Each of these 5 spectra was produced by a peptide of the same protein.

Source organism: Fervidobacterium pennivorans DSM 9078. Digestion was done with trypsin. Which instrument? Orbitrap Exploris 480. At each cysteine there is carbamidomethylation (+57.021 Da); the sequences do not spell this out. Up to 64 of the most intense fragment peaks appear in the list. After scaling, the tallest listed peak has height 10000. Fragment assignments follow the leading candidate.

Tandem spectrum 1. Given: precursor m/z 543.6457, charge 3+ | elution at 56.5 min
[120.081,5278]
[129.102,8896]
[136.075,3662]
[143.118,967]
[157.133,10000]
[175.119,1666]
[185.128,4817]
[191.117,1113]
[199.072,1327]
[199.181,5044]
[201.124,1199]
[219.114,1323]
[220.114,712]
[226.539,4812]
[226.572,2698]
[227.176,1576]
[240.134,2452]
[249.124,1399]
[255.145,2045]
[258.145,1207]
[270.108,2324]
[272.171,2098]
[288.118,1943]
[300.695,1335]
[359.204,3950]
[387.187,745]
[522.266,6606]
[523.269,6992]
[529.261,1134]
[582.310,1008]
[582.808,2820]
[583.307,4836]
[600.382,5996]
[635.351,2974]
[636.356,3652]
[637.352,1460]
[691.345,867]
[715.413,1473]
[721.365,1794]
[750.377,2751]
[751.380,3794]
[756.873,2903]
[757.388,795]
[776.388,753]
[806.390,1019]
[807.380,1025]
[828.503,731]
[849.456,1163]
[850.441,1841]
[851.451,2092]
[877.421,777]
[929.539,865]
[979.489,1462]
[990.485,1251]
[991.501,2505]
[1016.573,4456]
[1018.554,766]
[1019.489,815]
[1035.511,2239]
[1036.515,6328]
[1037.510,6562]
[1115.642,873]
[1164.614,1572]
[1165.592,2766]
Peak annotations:
  129.102 y1-H2O
  199.181 a2
  227.176 b2
  300.695 y5^2
  600.382 y5
  715.413 y6
  828.503 y7
  929.539 y8
  1016.573 y9
  1115.642 y10
Ranking:
* LLDTAVSTLDPTVRK (99%)

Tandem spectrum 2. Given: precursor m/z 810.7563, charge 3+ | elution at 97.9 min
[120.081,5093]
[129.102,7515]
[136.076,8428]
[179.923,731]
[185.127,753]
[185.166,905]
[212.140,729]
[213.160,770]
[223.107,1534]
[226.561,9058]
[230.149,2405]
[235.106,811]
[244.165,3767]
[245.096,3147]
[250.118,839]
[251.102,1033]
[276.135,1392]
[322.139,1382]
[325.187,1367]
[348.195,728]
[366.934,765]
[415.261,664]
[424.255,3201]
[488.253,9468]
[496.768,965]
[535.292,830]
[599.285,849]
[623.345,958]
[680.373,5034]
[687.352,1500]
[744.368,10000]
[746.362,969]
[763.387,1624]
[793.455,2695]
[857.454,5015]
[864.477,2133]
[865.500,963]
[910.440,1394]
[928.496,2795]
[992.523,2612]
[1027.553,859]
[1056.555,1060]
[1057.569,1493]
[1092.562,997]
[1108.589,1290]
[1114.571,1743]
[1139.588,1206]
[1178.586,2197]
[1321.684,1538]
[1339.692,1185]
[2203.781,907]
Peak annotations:
  120.081 imm(F)
  129.102 y1-H2O
  136.076 imm(Y)
  185.127 internal AL
  212.140 b2-H2O
  223.107 internal SY-CO
  230.149 b2
  235.106 internal YA
  244.165 y2
  245.096 internal PM(ox)
  251.102 internal SY
  276.135 internal FQ
  322.139 internal SYA
  325.187 internal PLN
  424.255 y4-CH4SO
  488.253 y4
  496.768 b8^2
  599.285 y5-NH3
  680.373 y7-CH4SO
  687.352 y6
  744.368 y7
  793.455 y8-CH4SO
  857.454 y8
  928.496 y9
  992.523 b8
  1027.553 y10-CH4SO
  1092.562 y19-NH3^2
  1139.588 b9
  1178.586 y11
  1321.684 b11-H2O
  1339.692 b11
Ranking:
* TKPLNYFQFLSYALGAQPM(ox)PK (99%)

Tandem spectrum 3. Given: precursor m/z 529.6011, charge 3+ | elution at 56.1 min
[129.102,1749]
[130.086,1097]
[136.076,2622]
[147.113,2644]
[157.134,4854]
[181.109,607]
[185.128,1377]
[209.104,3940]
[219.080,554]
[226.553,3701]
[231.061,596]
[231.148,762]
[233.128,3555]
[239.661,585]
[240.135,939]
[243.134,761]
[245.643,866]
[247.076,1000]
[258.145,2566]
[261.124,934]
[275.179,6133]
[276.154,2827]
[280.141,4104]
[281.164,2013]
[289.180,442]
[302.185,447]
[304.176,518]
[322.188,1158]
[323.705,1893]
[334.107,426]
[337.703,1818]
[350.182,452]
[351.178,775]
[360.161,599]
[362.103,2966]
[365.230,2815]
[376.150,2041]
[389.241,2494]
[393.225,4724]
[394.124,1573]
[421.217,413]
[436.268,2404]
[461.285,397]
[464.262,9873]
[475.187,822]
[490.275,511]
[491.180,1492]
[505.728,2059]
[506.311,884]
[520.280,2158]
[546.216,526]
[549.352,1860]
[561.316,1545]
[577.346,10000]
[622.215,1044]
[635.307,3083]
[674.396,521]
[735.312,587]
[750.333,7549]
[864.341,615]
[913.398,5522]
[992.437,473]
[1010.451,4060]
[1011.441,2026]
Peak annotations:
  129.102 y1-H2O
  130.086 y1-NH3
  136.076 imm(Y)
  147.113 y1
  157.134 a2
  181.109 internal AH-CO
  185.128 b2
  209.104 internal AH
  219.080 internal DM-CO
  231.061 internal DD
  233.128 internal PY-CO
  243.134 internal LE
  247.076 internal DM
  258.145 y2-H2O
  261.124 internal PY
  276.154 y2
  280.141 internal AHA
  289.180 b6^2
  322.188 internal IAH
  337.703 b7^2
  360.161 internal DML
  362.103 internal DDM
  365.230 a4
  376.150 internal PYD
  389.241 y3
  393.225 b4
  394.124 internal YDD
  436.268 a5
  464.262 b5
  475.187 internal DDML
  491.180 internal PYDD
  505.728 y8^2
  520.280 y4
  549.352 a6
  577.346 b6
  622.215 internal PYDDM
  635.307 y5
  674.396 b7
  750.333 y6
  913.398 y7
  992.437 y8-H2O
  1010.451 y8
Ranking:
* AIAHAIPYDDMLEK (99%)

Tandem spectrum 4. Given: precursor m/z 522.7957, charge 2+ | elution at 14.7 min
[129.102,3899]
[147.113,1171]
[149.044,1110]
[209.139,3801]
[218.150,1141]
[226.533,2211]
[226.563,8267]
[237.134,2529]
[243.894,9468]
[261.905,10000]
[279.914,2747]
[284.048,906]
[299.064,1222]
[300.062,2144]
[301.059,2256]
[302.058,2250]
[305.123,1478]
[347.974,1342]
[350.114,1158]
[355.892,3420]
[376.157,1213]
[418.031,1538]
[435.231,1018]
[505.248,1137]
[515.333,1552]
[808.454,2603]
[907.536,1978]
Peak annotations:
  129.102 y1-H2O
  147.113 y1
  209.139 a2
  218.150 y2
  237.134 b2
  808.454 y7
  907.536 y8
Ranking:
* HVYEGLKAK (98%)

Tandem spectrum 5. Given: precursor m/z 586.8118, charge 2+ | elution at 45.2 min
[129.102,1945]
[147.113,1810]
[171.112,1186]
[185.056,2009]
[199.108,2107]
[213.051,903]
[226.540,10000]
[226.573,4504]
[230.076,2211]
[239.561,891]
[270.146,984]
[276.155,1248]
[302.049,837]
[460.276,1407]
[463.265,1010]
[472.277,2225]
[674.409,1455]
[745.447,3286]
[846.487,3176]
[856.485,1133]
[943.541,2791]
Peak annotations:
  129.102 y1-H2O
  147.113 y1
  171.112 internal PT-CO
  199.108 internal PT
  213.051 b2-NH3
  230.076 b2
  270.146 internal PTA
  276.155 y2
  460.276 y4
  463.265 y9-H2O^2
  472.277 y9^2
  674.409 y6
  745.447 y7
  846.487 y8
  943.541 y9
Ranking:
* DNPTATLAIEK (99%)

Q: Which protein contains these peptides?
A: ABC-type dipeptide transport system, periplasmic component (Ferpe_0409, H9UAK6).

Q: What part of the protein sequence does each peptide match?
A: TKPLNYFQFLSYALGAQPMPK (147-167), HVYEGLKAK (168-176), DNPTATLAIEK (236-246), AIAHAIPYDDMLEK (305-318), LLDTAVSTLDPTVRK (492-506).

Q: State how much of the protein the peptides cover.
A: 12% coverage, from 70 of 604 residues.